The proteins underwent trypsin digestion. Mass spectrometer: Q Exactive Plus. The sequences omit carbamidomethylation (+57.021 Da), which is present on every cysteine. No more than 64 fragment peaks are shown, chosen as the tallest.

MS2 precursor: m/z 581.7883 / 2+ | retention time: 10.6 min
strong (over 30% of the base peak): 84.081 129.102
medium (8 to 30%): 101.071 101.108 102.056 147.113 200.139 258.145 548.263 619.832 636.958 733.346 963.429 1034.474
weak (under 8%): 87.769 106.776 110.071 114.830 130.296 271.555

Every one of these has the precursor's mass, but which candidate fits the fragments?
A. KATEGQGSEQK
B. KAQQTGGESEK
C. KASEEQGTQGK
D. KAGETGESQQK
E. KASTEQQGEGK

A

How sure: 99%
Assigned peaks:
* 84.081 = imm. K-NH3
* 101.071 = imm. Q
* 101.108 = a_1
* 102.056 = imm. E
* 129.102 = y_1-H2O
* 147.113 = y_1
* 200.139 = b_2
* 258.145 = y_2-NH3
* 548.263 = y_5
* 733.346 = y_7
* 963.429 = y_9
* 1034.474 = y_10